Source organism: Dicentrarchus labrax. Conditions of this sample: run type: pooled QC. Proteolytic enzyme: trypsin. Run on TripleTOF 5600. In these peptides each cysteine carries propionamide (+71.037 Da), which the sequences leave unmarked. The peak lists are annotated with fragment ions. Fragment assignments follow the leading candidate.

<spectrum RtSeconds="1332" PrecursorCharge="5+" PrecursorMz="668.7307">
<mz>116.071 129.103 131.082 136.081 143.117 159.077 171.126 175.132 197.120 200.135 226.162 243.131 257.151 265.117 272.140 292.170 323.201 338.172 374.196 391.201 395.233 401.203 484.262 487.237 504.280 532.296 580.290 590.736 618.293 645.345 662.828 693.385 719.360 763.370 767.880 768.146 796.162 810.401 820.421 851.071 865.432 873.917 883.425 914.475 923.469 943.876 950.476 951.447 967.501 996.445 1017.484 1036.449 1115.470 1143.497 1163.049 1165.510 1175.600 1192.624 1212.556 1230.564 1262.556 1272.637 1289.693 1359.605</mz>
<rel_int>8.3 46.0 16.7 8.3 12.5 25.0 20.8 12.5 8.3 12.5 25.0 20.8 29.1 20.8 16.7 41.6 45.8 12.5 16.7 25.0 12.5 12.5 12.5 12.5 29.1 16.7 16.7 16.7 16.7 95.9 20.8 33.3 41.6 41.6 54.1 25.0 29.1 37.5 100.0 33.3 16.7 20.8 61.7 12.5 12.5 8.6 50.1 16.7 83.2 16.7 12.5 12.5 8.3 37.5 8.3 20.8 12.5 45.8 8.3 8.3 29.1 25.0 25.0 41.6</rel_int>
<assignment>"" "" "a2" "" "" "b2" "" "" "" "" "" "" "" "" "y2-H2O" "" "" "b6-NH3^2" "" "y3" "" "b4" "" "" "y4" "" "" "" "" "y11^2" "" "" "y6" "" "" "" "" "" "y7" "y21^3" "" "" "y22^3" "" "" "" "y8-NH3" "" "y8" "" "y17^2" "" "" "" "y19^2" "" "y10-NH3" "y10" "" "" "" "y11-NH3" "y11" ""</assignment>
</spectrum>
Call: TGIEYKPPEYKEHDFSEPPKFTTNLTDR 0.90
Monoisotopic mass: 3338.6095 Da
Mass error: +2.3 ppm
Bonds covered: 13 of 27
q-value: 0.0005
Neutral mass: 3338.617 Da
Residues whose order the peaks leave open: T1-G2, I3-E4, Y5-K6, P8-E9, Y10-K11, E12-E17, P19-K20, T23-N24, T26-R28